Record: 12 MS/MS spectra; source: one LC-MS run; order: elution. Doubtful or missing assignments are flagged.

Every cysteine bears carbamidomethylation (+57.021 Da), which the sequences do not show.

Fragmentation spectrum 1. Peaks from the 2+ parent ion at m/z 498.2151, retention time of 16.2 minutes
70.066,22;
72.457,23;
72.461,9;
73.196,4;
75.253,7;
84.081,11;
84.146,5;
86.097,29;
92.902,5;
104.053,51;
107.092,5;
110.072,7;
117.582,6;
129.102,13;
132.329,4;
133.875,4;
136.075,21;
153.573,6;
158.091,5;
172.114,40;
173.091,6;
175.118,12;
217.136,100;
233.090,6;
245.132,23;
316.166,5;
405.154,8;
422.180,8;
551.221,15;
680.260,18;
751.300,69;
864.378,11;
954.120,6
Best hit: MLAEESCR [99%]
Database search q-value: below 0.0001
Annotated peaks: y1 at 175.118, y3 at 422.180, y4 at 551.221, y5 at 680.260, y6 at 751.300, y7 at 864.378, b2 at 245.132, b3 at 316.166, y1-NH3 at 158.091, y3-NH3 at 405.154, a2 at 217.136, imm L/I at 86.097, imm M at 104.053

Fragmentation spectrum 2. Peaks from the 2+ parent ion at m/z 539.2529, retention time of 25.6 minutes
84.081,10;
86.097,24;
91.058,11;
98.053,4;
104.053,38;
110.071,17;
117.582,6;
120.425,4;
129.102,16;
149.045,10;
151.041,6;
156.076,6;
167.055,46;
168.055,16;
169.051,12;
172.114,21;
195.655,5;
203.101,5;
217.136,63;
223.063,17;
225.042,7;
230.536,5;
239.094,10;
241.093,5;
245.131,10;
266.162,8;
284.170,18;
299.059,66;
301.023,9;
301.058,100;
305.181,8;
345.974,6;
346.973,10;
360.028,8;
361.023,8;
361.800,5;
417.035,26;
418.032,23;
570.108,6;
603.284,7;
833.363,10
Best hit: MLTEGFDHK [90%]
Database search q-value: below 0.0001
Annotated peaks: y2 at 284.170, y5 at 603.284, y7 at 833.363, b2 at 245.131, y1-H2O at 129.102, y2-H2O at 266.162, a2 at 217.136, imm K-NH3 at 84.081, imm L/I at 86.097, imm M at 104.053, imm H at 110.071

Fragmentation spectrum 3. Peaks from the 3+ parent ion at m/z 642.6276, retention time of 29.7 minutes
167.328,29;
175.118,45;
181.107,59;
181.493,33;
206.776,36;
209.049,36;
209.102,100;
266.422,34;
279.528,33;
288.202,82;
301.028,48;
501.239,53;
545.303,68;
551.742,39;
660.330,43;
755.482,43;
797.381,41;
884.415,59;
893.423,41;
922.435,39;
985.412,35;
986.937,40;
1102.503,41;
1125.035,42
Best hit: HAGTGEATVSMSHDAGELR [90%]
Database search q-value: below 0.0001
Annotated peaks: y1 at 175.118, y2 at 288.202, y5 at 545.303, y6 at 660.330, y7 at 797.381, y8 at 884.415, b2 at 209.102, a2 at 181.107

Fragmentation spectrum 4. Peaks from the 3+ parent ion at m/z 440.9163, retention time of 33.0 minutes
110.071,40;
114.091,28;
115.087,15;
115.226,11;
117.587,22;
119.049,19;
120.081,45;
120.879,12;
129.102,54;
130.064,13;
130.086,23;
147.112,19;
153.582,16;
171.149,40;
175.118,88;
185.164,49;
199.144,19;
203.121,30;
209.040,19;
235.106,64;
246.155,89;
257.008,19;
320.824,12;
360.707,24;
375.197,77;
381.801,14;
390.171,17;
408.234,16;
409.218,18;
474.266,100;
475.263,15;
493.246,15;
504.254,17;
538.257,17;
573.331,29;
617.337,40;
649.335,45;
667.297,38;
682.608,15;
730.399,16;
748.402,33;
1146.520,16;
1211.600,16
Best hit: LNAHGVGVVVEAR [99%]
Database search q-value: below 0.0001
Annotated peaks: y1 at 175.118, y2 at 246.155, y3 at 375.197, y4 at 474.266, y5 at 573.331, b5 at 493.246, b7 at 649.335, b8 at 748.402, b8-H2O at 730.399, internal VV-CO at 171.149, internal VV at 199.144, imm H at 110.071

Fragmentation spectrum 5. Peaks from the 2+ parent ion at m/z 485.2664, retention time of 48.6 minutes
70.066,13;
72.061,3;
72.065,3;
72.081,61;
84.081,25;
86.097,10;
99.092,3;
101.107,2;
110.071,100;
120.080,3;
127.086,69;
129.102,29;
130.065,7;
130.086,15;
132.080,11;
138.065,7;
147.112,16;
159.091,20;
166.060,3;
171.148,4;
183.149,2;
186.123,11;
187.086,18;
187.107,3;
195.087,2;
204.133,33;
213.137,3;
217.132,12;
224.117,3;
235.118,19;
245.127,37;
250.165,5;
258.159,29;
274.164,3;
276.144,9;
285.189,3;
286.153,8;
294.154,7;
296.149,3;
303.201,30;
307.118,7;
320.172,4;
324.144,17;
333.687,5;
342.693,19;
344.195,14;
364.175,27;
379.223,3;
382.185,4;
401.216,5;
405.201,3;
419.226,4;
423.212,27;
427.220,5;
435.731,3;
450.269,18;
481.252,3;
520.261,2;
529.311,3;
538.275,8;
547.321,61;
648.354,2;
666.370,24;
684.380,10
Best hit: WVKQSHGK [90%]
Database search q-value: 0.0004
Annotated peaks: y1 at 147.112, y2 at 204.133, y6 at 684.380, y6++ at 342.693, b2 at 286.153, y1-H2O at 129.102, y1-NH3 at 130.086, y2-H2O at 186.123, y2-NH3 at 187.107, y5-H2O at 538.275, y6-H2O at 666.370, y6-H2O++ at 333.687, a2 at 258.159, internal KQSH at 481.252, imm V at 72.081, imm K-NH3 at 84.081, imm K at 101.107, imm H at 110.071, imm W at 159.091

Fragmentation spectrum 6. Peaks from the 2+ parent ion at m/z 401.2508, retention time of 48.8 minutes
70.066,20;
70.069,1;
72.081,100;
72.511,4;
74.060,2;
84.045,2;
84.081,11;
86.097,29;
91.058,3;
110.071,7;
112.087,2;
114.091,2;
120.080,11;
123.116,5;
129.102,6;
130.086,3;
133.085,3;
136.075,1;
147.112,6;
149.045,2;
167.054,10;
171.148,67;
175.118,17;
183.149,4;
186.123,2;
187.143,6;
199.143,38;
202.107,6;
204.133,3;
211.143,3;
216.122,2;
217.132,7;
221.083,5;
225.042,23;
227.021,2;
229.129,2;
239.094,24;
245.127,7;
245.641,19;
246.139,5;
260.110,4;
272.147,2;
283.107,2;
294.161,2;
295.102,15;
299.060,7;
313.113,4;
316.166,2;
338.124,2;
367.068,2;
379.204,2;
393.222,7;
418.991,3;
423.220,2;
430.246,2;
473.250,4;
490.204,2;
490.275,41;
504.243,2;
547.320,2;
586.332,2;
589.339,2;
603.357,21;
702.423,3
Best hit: VVLPFAR [99%]
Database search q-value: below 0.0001
Annotated peaks: y1 at 175.118, y3 at 393.222, y4 at 490.275, y4++ at 245.641, y5 at 603.357, y6 at 702.423, b2 at 199.143, y2-NH3 at 229.129, y4-NH3 at 473.250, y5-NH3 at 586.332, a2 at 171.148, internal LP-CO at 183.149, internal LP at 211.143, internal PF-CO at 217.132, internal PF at 245.127, internal PFA at 316.166, imm P at 70.066, imm V at 72.081, imm L/I at 86.097, imm R-NH3 at 112.087, imm F at 120.080

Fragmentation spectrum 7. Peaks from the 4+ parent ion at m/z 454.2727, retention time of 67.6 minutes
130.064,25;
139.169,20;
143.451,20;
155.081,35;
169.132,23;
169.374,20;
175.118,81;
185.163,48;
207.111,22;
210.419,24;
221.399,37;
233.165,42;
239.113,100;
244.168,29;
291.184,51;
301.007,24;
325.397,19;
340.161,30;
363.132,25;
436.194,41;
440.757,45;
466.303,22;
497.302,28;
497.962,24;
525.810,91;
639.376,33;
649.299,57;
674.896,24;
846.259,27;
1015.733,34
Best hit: VLGPVANLGLALDIHRR [90%]
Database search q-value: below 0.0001
Annotated peaks: y1 at 175.118, y4++ at 291.184, y7++ at 440.757, y8++ at 497.302, y9++ at 525.810, y11++ at 639.376, y12++ at 674.896, b5 at 466.303, a2 at 185.163

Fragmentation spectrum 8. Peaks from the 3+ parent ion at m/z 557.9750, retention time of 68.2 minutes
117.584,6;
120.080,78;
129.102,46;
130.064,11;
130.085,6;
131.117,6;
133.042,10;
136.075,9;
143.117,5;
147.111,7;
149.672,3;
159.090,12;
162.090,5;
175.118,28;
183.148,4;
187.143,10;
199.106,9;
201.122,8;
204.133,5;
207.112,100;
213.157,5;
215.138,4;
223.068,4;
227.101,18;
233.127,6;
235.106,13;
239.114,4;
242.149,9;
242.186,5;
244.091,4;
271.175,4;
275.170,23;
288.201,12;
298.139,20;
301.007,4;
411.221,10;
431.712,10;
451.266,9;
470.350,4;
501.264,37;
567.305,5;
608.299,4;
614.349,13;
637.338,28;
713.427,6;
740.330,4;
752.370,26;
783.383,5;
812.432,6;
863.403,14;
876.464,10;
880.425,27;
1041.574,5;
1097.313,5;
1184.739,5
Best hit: LKPEALCFVLPEAGK [99%]
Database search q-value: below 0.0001
Annotated peaks: y1 at 147.111, y2 at 204.133, y3 at 275.170, y5 at 501.264, y6 at 614.349, y7 at 713.427, y10++ at 567.305, b2 at 242.186, b7 at 812.432, y1-H2O at 129.102, y1-NH3 at 130.085, internal PEA at 298.139, internal PEAL at 411.221, imm F at 120.080, imm C(cam) at 133.042

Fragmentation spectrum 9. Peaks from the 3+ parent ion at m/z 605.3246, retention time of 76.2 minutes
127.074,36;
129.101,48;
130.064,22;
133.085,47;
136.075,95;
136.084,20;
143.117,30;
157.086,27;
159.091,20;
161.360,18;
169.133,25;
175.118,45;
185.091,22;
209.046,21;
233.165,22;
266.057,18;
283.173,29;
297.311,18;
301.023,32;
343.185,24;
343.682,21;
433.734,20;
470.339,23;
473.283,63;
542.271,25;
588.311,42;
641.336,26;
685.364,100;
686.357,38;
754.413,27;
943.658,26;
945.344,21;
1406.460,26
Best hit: FASHVVLLFDPDAAGVR [90%]
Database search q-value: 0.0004
Annotated peaks: y1 at 175.118, y5 at 473.283, y6 at 588.311, y7 at 685.364, y7++ at 343.185, b5 at 542.271, b6 at 641.336, b7 at 754.413

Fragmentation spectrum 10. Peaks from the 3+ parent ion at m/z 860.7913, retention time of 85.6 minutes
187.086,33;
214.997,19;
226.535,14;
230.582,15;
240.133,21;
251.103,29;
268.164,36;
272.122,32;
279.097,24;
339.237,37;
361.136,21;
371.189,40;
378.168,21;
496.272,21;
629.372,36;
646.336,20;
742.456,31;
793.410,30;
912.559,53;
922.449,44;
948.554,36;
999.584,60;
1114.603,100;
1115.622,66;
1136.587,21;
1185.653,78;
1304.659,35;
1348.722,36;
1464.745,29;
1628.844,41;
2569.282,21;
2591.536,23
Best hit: AAWPGLVEKPVGAPATIEFEGELAK [90%]
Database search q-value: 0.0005
Annotated peaks: y6 at 646.336, y7 at 793.410, y8 at 922.449, y10 at 1136.587, y12 at 1304.659, y16 at 1628.844

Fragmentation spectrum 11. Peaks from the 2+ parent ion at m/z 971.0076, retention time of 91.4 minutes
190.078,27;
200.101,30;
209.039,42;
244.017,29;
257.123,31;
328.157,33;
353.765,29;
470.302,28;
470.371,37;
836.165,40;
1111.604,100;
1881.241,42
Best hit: AGAQELLM(ox)PIASPAELWK [60%]
Annotated peaks: y10 at 1111.604, b3 at 200.101, b4 at 328.157, internal GAQ at 257.123

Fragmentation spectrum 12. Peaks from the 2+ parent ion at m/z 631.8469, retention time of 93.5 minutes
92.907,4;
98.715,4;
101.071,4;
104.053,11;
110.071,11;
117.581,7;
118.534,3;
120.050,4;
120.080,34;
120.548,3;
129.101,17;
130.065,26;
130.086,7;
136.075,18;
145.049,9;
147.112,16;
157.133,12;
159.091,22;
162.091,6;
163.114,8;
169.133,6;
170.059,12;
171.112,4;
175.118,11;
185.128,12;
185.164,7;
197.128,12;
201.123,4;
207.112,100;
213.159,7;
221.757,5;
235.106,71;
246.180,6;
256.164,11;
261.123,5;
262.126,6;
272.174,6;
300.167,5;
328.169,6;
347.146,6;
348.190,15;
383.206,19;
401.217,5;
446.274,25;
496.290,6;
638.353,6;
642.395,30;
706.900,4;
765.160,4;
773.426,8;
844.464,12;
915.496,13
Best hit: SFLAAMPVWLK [99%]
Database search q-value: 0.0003
Annotated peaks: y1 at 147.112, y3 at 446.274, y5 at 642.395, y6 at 773.426, y7 at 844.464, b2 at 235.106, b3 at 348.190, y1-H2O at 129.101, y1-NH3 at 130.086, b4-H2O at 401.217, a2 at 207.112, internal LA-CO at 157.133, internal PV-CO at 169.133, internal LA at 185.128, internal PV at 197.128, internal LAA at 256.164, internal WL-CO at 272.174, internal WL at 300.167, internal MPV at 328.169, internal PVW at 383.206, internal PVWL at 496.290, imm M at 104.053, imm F at 120.080, imm W at 159.091

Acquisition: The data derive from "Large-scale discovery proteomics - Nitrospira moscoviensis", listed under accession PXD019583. The analysed material came from Nitrospira moscoviensis. Experimental condition: run type: fraction series; strain: M-1; genome: NZ_CP011801.1; material: cells; medium: NOB mineral salts medium with nitrite; setting: membrane bioreactor, steady state; extract: soluble protein fraction, high pH reversed-phase fractionated; fraction: high pH fraction 8. The digesting enzyme was trypsin. The experiment used Q Exactive as its mass spectrometer.